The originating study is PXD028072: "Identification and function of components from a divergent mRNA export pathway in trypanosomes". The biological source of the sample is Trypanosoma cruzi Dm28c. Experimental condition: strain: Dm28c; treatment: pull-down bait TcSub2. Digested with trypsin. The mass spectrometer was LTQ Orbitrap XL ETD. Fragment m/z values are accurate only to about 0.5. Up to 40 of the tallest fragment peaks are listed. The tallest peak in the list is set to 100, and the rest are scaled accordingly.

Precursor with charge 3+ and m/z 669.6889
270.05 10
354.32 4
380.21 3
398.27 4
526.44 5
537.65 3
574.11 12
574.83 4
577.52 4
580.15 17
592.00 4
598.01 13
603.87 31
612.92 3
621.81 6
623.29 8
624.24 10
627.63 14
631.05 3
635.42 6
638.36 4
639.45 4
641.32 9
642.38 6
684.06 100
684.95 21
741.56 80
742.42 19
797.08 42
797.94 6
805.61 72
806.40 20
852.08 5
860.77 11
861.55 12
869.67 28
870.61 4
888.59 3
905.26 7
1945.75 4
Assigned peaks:
y11²⁺ 635.42
y12²⁺ +P 684.06
y13²⁺ +D 741.56
y14²⁺ +Q 805.61
y14³⁺ 537.65
y15²⁺ +Q 869.67
y15³⁺ 580.15
y16³⁺ +A 603.87
y17³⁺ +A 627.63
b3 +[+27.9949]-VAA 270.05
b4 +Q 398.27
b5 +Q 526.44
b6 +D 641.32
y15-H2O³⁺ 574.11
b4-H2O 380.21
b6-NH3 624.24
y16-H2O³⁺ or y16-NH3³⁺ 598.01
y15-H2O²⁺ or y15-NH3²⁺ 860.77
Ranked matches:
#1 [+27.9949]-VAAQQDPPSVLQEELAKR (confidence 0.35)